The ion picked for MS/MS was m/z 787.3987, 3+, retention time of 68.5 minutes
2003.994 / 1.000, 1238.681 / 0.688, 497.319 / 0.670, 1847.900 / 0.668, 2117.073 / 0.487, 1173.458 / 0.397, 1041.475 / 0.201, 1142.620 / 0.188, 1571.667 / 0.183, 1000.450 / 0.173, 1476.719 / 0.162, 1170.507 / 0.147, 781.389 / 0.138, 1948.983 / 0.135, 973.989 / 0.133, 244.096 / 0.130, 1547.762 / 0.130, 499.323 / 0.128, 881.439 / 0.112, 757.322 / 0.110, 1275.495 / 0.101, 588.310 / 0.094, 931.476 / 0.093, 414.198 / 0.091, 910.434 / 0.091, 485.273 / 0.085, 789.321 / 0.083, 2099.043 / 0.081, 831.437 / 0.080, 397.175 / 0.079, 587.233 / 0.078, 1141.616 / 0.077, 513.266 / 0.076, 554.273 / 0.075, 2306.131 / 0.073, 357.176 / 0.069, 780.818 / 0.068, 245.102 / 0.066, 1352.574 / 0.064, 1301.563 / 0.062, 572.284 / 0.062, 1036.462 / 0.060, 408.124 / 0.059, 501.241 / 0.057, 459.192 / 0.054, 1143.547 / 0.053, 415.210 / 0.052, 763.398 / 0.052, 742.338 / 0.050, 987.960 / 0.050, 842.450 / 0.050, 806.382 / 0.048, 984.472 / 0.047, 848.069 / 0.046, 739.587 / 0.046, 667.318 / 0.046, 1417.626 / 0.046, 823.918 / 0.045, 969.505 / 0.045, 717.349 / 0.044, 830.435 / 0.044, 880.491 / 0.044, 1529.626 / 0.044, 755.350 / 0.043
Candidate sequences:
1. DQIGVSGGVASFVC[Propionamide]QATGDPKPR (confidence 90%)
Formula: C100H162N30O34S | Theoretical neutral mass: 2359.1590 Da | Precursor error: +6.4 ppm | Matched intensity: 47% | Backbone bonds with an ion: 10 of 22 | Species: Homo sapiens | Residues the ladder does not order: D1-Q2, S6-G8, S11-V13, Q15-D19, P20-R23
Fragment assignments: b2 at 244.096 | b3 at 357.176 | b4-NH3 at 397.175 | b4 at 414.198 | a5 at 485.273 | y4 at 497.319 | b5 at 513.266 | y10^2 at 572.284 | precursor-H2O^3 at 781.389 | y15^2 at 823.918 | y9 at 969.505 | y19^2 at 973.989 | y10 at 1143.547 | y13 at 1476.719 | y14 at 1547.762 | y18 at 1847.900 | y20 at 2003.994 | y21 at 2117.073

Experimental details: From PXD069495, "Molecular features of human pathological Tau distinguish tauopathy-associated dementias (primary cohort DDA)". The sample comes from Homo sapiens. Conditions of this sample: material: cerebral cortex; clinical group: chronic traumatic encephalopathy; extract: sarkosyl-insoluble fraction. Digestion: trypsin. Data acquired on timsTOF Pro.